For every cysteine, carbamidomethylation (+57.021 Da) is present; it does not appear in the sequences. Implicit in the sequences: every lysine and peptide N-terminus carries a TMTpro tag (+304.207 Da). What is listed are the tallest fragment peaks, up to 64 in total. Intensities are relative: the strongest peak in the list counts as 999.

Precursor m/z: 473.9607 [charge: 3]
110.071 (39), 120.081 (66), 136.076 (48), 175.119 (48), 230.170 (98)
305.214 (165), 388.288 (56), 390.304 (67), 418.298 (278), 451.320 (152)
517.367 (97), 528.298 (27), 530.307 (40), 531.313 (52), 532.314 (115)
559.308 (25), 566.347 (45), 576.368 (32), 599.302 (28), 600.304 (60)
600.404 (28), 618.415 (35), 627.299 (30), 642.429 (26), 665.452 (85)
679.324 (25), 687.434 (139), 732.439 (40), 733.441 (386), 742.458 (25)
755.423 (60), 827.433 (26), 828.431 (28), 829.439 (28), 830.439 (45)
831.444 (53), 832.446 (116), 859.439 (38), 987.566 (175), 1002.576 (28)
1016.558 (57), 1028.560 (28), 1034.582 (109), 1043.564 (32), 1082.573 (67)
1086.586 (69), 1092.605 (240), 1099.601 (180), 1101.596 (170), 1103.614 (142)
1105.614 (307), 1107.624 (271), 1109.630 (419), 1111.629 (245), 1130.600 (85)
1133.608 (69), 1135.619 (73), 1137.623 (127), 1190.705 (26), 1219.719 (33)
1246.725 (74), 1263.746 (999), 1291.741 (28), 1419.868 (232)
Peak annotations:
y1 +K: 451.320
y3 +LT: 665.452
y6 +VTD[Cation:Na]: 1002.576
b1 +L: 418.298
b2 +V: 517.367
b3 +T: 618.415
b4 +D[Cation:Na]: 755.423
b3-H2O: 600.404
a1: 390.304
p: 1419.868
tag ion: 305.214
Candidate sequences:
- LVTDLTK with a sodium ion in place of a proton (+21.982 Da); the site is not settled, 0.40
- another sequence or form, 0.60
Observed mass: 1418.860 Da

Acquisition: Species sampled: Mus musculus. Experimental condition: material: chondrocytes; extract: total protein (unenriched); fraction: 02. The digestion used trypsin. Source instrument: Orbitrap Fusion Lumos.